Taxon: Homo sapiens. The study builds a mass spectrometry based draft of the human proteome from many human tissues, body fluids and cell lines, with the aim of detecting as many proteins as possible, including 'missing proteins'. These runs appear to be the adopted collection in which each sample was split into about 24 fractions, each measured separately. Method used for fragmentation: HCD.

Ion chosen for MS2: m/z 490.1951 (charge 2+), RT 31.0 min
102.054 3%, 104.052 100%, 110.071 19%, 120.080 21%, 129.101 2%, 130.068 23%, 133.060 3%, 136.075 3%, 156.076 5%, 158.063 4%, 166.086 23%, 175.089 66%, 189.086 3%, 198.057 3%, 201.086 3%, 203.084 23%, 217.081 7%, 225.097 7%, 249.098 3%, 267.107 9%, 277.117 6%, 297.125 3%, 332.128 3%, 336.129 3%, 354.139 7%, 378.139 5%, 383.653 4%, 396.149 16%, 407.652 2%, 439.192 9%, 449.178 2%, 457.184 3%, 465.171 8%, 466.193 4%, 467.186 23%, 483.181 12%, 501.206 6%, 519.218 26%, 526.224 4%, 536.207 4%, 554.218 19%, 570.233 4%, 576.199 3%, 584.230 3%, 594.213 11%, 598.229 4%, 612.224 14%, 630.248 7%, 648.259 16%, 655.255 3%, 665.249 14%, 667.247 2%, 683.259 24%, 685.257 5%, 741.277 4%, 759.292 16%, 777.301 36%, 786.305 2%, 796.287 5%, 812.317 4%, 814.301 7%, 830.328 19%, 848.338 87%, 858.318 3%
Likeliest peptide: MAEEHSEF
Match probability: 99%
PTMs: none
Chemical formula: C41H58N10O16S
Protein match: Uridine 5'-monophosphate synthase (UMPS, P11172)
Protein positions: 389-396
Protein's organism: Homo sapiens
Residues whose order the peaks leave open: none
Annotated peaks: 102.054 imm(E); 104.052 imm(M); 110.071 imm(H); 120.080 imm(F); 166.086 y1; 175.089 a2; 189.086 internal-SE-CO; 201.086 internal-AE; 203.084 b2; 217.081 internal-SE; 225.097 internal-HS; 249.098 internal-EH-H2O; 267.107 internal-EH; 277.117 y2-H2O; 332.128 b3; 336.129 internal-EHS-H2O; 354.139 internal-EHS; 378.139 internal-EEH-H2O; 396.149 internal-EEH; 407.652 b7 2+; 467.186 internal-AEEH; 483.181 internal-EEHS; 501.206 y4-H2O; 519.218 y4; 570.233 a5; 598.229 b5; 630.248 y5-H2O; 648.259 y5; 667.247 b6-H2O; 685.257 b6; 759.292 y6-H2O; 777.301 y6; 786.305 a7; 796.287 b7-H2O; 814.301 b7; 830.328 y7-H2O; 848.338 y7